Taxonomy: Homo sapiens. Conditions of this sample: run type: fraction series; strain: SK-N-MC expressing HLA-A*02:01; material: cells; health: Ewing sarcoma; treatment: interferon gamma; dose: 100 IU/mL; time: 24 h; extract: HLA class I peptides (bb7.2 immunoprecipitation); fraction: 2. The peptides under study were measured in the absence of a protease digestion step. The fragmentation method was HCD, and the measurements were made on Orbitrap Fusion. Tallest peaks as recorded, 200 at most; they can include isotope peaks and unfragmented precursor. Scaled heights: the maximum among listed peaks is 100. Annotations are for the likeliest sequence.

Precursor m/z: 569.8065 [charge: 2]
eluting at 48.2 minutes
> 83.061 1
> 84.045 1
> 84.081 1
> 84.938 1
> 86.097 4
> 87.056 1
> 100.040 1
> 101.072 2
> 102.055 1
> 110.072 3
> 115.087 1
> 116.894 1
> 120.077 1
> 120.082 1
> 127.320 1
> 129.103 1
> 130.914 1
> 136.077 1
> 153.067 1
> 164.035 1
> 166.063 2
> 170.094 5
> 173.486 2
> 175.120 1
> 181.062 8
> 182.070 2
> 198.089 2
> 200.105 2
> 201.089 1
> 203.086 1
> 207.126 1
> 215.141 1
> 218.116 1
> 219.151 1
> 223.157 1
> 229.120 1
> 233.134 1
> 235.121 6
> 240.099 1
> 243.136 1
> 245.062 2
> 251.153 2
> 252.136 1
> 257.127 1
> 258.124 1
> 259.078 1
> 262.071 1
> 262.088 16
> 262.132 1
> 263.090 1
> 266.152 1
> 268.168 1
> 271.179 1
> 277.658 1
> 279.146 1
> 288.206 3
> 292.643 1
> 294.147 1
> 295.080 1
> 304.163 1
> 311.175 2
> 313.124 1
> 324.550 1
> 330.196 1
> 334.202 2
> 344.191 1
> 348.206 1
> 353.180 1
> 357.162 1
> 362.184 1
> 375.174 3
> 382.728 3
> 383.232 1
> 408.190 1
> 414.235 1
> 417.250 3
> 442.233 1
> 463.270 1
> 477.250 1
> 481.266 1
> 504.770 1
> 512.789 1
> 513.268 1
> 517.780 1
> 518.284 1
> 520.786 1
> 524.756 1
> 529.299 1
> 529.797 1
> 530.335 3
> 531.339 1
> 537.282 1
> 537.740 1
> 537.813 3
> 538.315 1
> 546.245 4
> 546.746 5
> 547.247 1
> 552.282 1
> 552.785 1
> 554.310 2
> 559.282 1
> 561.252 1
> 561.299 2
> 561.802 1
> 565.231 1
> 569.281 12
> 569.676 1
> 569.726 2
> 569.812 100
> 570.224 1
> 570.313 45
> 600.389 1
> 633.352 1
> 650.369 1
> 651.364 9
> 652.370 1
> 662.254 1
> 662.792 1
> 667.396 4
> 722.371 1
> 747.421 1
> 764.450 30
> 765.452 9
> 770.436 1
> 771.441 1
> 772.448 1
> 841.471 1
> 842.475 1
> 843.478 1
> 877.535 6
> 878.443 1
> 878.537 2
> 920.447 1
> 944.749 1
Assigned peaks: 84.045 = Imm-E-H2O; 86.097 = Imm-L/I; 87.056 = a1; 102.055 = Imm-E; 110.072 = Imm-H; 198.089 = b2-CH4SO; 207.126 = PH-CO internal; 215.141 = LE-CO internal; 223.157 = HL-CO internal; 235.121 = PH internal; 243.136 = LE internal; 245.062 = b2-NH3; 251.153 = HL internal; 262.088 = b2; 263.090 = b2 isotope; 271.179 = y2-NH3; 288.206 = y2; 311.175 = b3-CH4SO; 334.202 = y5++; 348.206 = LPH internal; 353.180 = b6-NH3++; 357.162 = b3-H2O; 375.174 = b3; 382.728 = y6++; 383.232 = y6++ isotope; 417.250 = y3; 477.250 = PHLE internal; 512.789 = y8++; 530.335 = y4; 531.339 = y4 isotope; 537.813 = parent-CH4SO++; 538.315 = parent-CH4SO++ isotope; 561.299 = parent-NH3++; 561.802 = parent-NH3++ isotope; 569.812 = parent++; 570.313 = parent++ isotope; 633.352 = PHLER internal; 650.369 = y5-NH3; 667.396 = y5; 722.371 = b6; 747.421 = y6-NH3; 764.450 = y6; 765.452 = y6 isotope; 877.535 = y7; 878.537 = y7 isotope
Sequence: NM[+15.9949]LPHLERI [99%]
Modified residues: oxidation on M2; Calculated mass: 1137.5965 Da; Precursor error: +1.7 ppm; Cleavages seen: 7 of 8; Residues whose order the peaks leave open: R8-I9